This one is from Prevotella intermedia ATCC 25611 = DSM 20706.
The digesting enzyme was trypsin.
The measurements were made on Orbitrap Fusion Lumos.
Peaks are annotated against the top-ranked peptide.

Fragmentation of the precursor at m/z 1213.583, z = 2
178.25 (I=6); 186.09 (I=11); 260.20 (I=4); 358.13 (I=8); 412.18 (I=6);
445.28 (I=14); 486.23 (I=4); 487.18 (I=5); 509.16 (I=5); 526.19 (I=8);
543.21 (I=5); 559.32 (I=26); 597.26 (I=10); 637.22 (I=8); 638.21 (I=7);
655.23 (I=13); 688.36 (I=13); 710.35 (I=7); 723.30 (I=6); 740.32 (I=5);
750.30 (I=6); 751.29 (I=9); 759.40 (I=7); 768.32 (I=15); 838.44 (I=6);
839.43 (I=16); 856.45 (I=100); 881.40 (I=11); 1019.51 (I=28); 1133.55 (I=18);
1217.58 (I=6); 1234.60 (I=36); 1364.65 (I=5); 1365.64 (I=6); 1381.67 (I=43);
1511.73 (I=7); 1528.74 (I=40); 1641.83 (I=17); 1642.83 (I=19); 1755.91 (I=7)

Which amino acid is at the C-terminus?
Lysine [K].

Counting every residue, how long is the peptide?
It contains 22 residues.

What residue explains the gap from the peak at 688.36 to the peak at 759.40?
Between the peaks lies a gap of 71.04, matching alanine (A), for which the residue mass is 71.04.

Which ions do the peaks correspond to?
* 186.09 = b2
* 260.20 = y2
* 358.13 = internal AGND
* 412.18 = internal PAEN
* 445.28 = y4
* 526.19 = b6-NH3
* 543.21 = b6
* 559.32 = y5
* 597.26 = internal PAENGQ
* 655.23 = b7-NH3
* 688.36 = y6
* 759.40 = y7
* 768.32 = b8-NH3
* 838.44 = y8-H2O
* 839.43 = y8-NH3
* 856.45 = y8
* 881.40 = b9-NH3
* 1019.51 = y9
* 1133.55 = y10
* 1217.58 = y11-NH3
* 1234.60 = y11
* 1364.65 = y12-NH3
* 1381.67 = y12
* 1528.74 = y13
* 1641.83 = y14
* 1642.83 = y14 iso1

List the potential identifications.
ANAGNDELLFFTNYPAENGQLK
Match probability: 99%
Alternatives: -

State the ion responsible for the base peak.
The peak at m/z 856.45 is y8: the last 8 residues (PAENGQLK), charge 1+.